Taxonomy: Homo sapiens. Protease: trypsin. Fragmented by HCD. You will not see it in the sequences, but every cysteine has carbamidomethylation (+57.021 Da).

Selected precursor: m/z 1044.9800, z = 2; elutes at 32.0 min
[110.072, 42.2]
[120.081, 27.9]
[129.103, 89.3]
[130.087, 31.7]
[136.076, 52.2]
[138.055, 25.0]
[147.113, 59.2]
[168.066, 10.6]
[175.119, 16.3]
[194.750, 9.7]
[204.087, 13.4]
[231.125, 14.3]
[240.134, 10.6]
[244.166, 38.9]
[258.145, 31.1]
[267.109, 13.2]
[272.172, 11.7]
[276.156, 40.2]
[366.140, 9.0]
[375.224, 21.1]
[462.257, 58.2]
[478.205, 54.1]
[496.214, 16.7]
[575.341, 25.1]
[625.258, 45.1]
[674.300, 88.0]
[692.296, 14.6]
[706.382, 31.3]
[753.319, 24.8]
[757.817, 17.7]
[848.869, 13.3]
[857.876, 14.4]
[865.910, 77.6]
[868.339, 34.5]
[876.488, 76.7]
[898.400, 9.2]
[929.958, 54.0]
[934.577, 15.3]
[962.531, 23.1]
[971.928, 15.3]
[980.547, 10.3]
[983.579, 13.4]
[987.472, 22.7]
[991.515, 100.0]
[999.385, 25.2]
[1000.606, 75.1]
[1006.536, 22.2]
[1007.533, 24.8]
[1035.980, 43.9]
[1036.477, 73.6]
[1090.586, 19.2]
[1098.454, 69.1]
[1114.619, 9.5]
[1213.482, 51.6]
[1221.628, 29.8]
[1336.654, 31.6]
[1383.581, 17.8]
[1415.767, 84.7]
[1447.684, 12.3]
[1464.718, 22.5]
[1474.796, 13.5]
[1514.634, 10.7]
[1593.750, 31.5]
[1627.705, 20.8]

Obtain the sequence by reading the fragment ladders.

A precursor at m/z 1044.9800 with charge 2+ means a neutral mass of 2087.945 Da.

y ladder (C-terminus first), start = water + proton (19.018):
y1 147.113: +128.095 = K
y2 276.156: +129.043 = E
y3 375.224: +99.068 = V
y4 462.257: +87.033 = S
y5 575.341: +113.084 = L/I
y6 706.382: +131.041 = M
y8 876.488: +170.106 = possibly A + V, or G + L/I (order not shown)
y9 991.515: +115.027 = a mass that would fit D
y10 1090.586: +99.071 = V
y11 1221.628: +131.042 = M
y12 1336.654: +115.026 = D
y13 1464.718: +128.064 = Q
y14 1593.750: +129.032 = E
Spacing between the final y ion and MH+: 495.20 = residues left unassigned

Starting from a proton (1.007), the b series reads from the N-terminus:
b 496.214: +495.207 = residues left unassigned
b 625.258: +129.044 = E
b 753.319: +128.061 = Q
b 868.339: +115.020 = D
b 999.385: +131.046 = M
b 1098.454: +99.069 = V
b 1213.482: +115.028 = a mass that would fit D
b 1383.581: +170.099 = possibly A + V, or G + L/I (order not shown)
b 1514.634: +131.053 = M
b 1627.705: +113.071 = L/I

Sequence with mass gaps: [495.207]EQDMV[115.028][170.099]MLSVEK. Leu and Ile weigh the same, so both are written L.

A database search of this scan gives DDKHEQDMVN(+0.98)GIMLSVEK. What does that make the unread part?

495.207 = DDKH (calculated 495.208)
115.028 = N(+0.98) (calculated 115.027)
170.099 = GI (calculated 170.106)
Whole peptide: calculated 2087.950 Da, measured 2087.945.

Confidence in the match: very high, 99%
Labelled peaks:
m/z 991.515: y9
m/z 129.103: y1-H2O
m/z 865.910: y15++
m/z 876.488: y8
m/z 1036.477: p-NH3++
m/z 1098.454: b9
m/z 147.113: y1
m/z 462.257: y4
m/z 478.205: b4-H2O
m/z 929.958: y16++
m/z 1213.482: b10
m/z 625.258: b5
m/z 1035.980: p-H2O++
m/z 110.072: imm(H)
m/z 276.156: y2
m/z 868.339: b7
m/z 130.087: y1-NH3
m/z 1336.654: y12
m/z 1593.750: y14
m/z 706.382: y6
m/z 258.145: y2-H2O
m/z 1221.628: y11
m/z 999.385: b8
m/z 575.341: y5
m/z 753.319: b6
m/z 987.472: y17++
m/z 1464.718: y13
m/z 375.224: y3
m/z 1627.705: b14
m/z 1090.586: y10
m/z 1383.581: b12
m/z 757.817: b13++
m/z 496.214: b4
m/z 971.928: b17++
m/z 692.296: b12++
m/z 857.876: b15++
m/z 848.869: b15-H2O++
m/z 267.109: HE internal
m/z 1447.684: y13-NH3
m/z 1514.634: b13
m/z 898.400: b16-H2O++